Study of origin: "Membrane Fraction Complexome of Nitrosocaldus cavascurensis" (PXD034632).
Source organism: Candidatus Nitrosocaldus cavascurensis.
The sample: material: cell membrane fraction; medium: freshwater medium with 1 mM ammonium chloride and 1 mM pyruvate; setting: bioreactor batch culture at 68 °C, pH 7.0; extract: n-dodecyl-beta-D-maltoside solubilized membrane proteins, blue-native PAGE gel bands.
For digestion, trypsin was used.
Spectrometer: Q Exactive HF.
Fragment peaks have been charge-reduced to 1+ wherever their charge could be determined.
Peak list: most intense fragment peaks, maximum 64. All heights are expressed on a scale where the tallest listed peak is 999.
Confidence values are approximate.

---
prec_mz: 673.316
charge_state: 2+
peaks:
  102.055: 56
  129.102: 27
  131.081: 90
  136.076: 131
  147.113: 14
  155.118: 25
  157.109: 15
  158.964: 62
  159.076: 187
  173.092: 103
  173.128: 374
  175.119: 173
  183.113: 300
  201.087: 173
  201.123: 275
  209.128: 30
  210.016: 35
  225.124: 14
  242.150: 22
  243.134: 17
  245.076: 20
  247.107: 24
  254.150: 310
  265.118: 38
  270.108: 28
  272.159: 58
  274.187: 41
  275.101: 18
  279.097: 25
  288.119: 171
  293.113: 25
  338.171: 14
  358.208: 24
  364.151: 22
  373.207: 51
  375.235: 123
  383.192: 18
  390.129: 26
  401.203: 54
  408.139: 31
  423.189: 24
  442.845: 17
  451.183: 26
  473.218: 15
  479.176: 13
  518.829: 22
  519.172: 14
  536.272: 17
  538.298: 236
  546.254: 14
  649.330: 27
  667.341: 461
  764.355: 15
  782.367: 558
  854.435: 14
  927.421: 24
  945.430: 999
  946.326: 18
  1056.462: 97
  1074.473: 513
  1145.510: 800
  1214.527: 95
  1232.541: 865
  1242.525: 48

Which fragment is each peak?
y1 +R: 175.12
y2 +V: 274.19
y3 +T: 375.24
y4 +Y: 538.30
y5 +E: 667.34
y6 +D: 782.37
y7 +Y: 945.43
y7^2: 473.22
y8 +E: 1074.47
y9 +A: 1145.51
y10 +S: 1232.54
b2 +IS: 201.12
b3 +A: 272.16
b4 +E: 401.20
y1-18: 157.11
y3-17: 358.21
y5-18: 649.33
y6-18: 764.36
y7-18: 927.42
y8-18: 1056.46
y10-18: 1214.53
b2-18: 183.11
b3-18: 254.15
b4-18: 383.19
b5-18: 546.25
a2: 173.13
a4: 373.21
internal SA-28: 131.08
internal SA: 159.08
internal AE-28: 173.09
internal AE: 201.09
internal DE: 245.08
internal YT-18: 247.11
internal YT: 265.12
internal SAE-18: 270.11
internal EY-18: 275.10
internal YD: 279.10
internal SAE: 288.12
internal EY: 293.11
internal AEY: 364.15
internal EYD-18: 390.13
internal EYD: 408.14
internal SAEY: 451.18
internal AEYD: 479.18
immonium E: 102.06
immonium Y: 136.08

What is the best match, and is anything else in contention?
ISAEYDEYTVR
How sure: firm, 99%
Other possibilities: none close

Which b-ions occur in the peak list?
b2, b3 and b4.

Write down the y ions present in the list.
y1, y2, y3, y4, y5, y6, y7, y8, y9 and y10.

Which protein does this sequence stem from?
Uncharacterized protein (NCAV_1290, A0A2K5AS50), residues 490 to 500.

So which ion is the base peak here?
m/z 945.430: y7, the last 7 residues (YDEYTVR), charge 1+.